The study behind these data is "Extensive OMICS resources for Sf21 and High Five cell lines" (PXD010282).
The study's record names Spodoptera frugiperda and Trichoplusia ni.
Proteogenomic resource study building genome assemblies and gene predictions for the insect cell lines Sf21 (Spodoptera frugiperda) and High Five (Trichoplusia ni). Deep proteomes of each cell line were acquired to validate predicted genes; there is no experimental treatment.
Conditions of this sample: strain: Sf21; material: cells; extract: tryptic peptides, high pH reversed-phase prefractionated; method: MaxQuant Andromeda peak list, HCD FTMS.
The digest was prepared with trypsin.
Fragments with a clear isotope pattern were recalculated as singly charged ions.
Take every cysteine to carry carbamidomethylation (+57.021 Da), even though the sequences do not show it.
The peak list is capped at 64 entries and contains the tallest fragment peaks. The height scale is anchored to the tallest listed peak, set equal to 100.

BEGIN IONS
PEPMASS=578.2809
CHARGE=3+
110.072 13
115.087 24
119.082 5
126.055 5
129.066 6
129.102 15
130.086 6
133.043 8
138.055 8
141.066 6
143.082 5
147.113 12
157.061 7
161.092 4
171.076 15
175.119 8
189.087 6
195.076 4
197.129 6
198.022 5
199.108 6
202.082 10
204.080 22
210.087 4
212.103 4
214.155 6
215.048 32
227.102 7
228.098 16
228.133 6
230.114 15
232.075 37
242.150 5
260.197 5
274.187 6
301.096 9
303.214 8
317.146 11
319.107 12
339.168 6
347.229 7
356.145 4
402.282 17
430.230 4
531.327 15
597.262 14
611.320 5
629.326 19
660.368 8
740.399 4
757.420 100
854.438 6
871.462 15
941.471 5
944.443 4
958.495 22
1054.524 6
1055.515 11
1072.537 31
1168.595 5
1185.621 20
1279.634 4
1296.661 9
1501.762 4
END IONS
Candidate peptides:
  ACSTQLNSNPEEVRK 99%
Mods: only the fixed ones; Calculated mass: 1731.8210 Da; Intensity explained: 69%; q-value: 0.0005; Precursor neutral mass: 1731.821 Da; Stretches of unproven order: A1-C2, T4-Q5
Fragment ions: y1 +K (147.113), y2 +R (303.214), y3 +V (402.282), y4 +E (531.327), y5 +E (660.368), y6 +P (757.420), y7 +N (871.462), y8 +S (958.495), y9 +N (1072.537), y10 +L (1185.621), y13 +STQ (1501.762), b2 +AC (232.075), b3 +S (319.107), y1-H2O (129.102), y1-NH3 (130.086), y6-NH3 (740.399), y7-NH3 (854.438), y8-NH3 (941.471), y9-H2O (1054.524), y9-NH3 (1055.515), y10-NH3 (1168.595), y11-NH3 (1296.661), b3-H2O (301.096), a2 (204.080), int(ST-CO) (161.092), int(ST-H2O) (171.076), int(ST) (189.087), int(PE-CO) (199.108), int(NS) (202.082), int(NP) (212.103), int(QL-CO) (214.155), int(PE) (227.102), int(LN) (228.133), int(TQ) (230.114), int(QL) (242.150), int(STQ) (317.146), int(PEE) (356.145), int(STQL) (430.230), imm C(cam) (133.043)